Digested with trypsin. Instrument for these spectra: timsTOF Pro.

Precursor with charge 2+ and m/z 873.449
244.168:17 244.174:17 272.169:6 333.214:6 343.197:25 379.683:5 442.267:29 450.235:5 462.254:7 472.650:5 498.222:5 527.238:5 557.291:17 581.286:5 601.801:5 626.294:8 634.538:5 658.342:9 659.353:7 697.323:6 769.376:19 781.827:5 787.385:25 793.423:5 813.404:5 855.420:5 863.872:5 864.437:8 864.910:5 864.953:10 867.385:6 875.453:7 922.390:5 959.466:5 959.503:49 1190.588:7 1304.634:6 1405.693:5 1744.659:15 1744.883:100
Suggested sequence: [+57.0215]-TIAVDTEPEATVESVK
Confidence in the match: 0.40
Runners-up: another sequence or form, 0.60
Neutral mass: 1744.883 Da
Interpreted peaks:
| m/z | ion |
|---|---|
| 244.168 | a2 |
| 333.214 | y3 |
| 343.197 | b3 |
| 442.267 | b4 |
| 462.254 | y4 |
| 557.291 | b5 |
| 658.342 | b6 |
| 769.376 | b7-H2O |
| 787.385 | b7 |
| 864.437 | p-H2O 2+ |
| 959.503 | y9 |
| 1304.634 | y12 |